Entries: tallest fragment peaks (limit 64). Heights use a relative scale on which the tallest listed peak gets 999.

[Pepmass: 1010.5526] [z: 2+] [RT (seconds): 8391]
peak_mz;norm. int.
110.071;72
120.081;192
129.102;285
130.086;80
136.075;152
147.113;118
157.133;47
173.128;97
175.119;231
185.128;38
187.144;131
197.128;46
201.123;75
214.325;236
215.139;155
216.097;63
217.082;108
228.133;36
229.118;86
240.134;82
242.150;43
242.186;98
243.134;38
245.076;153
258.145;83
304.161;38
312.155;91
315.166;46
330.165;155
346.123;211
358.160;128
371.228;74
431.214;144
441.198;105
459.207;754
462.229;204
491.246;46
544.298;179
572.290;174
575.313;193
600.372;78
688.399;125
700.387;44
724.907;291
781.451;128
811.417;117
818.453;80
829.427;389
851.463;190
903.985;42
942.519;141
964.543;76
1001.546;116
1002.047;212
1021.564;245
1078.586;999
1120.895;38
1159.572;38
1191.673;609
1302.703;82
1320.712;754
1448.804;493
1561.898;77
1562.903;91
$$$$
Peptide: ITDEIKELGGLYILGTER (0.55); alternatively LTDEIKELGGLYIIGTER (0.45)
The sequence fits with Ile and with Leu.
Explained peaks (best match): y1+ at 175.119 | y2+ at 304.161 | y4+ at 462.229 | y5+ at 575.313 | y6+ at 688.399 | y7+ at 851.463 | y8+ at 964.543 | y9+ at 1021.564 | y10+ at 1078.586 | y11+ at 1191.673 | y12+ at 1320.712 | y13+ at 1448.804 | y13++ at 724.907 | y14+ at 1561.898 | y14++ at 781.451 | b2+ at 215.139 | b3+ at 330.165 | b4+ at 459.207 | b5+ at 572.290 | b6+ at 700.387 | b7+ at 829.427 | b8+ at 942.519 | y12-H2O+ at 1302.703 | b2-H2O+ at 197.128 | b3-H2O+ at 312.155 | b4-H2O+ at 441.198 | b7-H2O+ at 811.417 | a2+ at 187.144 | a4+ at 431.214 | a5+ at 544.298 | precursor-H2O++ at 1001.546 | TD internal at 217.082 | LGG internal at 228.133 | KE-H2O internal at 240.134 | IK internal at 242.186 | EI internal at 243.134 | DE internal at 245.076 | KE internal at 258.145 | TDE internal at 346.123 | DEI internal at 358.160 | EIK internal at 371.228 | imm Y at 136.075 | precursor-H2O++ isotope at 1002.047 | y14+ isotope at 1562.903

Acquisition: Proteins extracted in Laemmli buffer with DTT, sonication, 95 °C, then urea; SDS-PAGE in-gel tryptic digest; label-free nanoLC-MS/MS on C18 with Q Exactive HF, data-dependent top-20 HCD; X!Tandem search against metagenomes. Sample conditions: organism: microbial mat metagenome (Epsilon- and Gammaproteobacteria); material: filamentous microbial biofilm; setting: shallow-water marine gas vent, about 3 m depth; extract: total protein, Laemmli buffer and urea, in-gel trypsin digest; method: label-free nanoLC-MS/MS, C18, Q Exactive HF, data-dependent acquisition. Protein digestion was performed with trypsin.